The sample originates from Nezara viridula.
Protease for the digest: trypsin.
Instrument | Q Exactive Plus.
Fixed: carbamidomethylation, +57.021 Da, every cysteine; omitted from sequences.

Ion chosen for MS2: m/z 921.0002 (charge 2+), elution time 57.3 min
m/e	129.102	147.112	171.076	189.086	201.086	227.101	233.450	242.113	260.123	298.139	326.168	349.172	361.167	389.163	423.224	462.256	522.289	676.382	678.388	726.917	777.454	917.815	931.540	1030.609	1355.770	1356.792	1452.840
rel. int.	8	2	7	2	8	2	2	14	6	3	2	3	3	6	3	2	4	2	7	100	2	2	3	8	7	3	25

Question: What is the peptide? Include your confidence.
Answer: STAEPPEVVAAILTISDK (prob. 0.99)

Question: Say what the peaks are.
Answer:
  129.102 y1-H2O
  147.112 y1
  171.076 b2-H2O
  189.086 b2
  201.086 internal-AE
  227.101 internal-EP
  242.113 b3-H2O
  260.123 b3
  298.139 internal-AEP
  326.168 internal-PEV
  349.172 y3
  361.167 a4
  389.163 b4
  423.224 internal-PPEV
  462.256 y4
  522.289 internal-PPEVV
  676.382 y6
  678.388 y13 2+
  726.917 y14 2+
  931.540 y9
  1030.609 y10
  1355.770 y13

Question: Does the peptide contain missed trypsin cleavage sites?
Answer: None present.

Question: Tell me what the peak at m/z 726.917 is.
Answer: Peak m/z 726.917 -> y14 2+: the last 14 residues (PPEVVAAILTISDK), charge 2+.

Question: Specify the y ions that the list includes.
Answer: y1, y3, y4, y6, y9, y10, y13 and y14.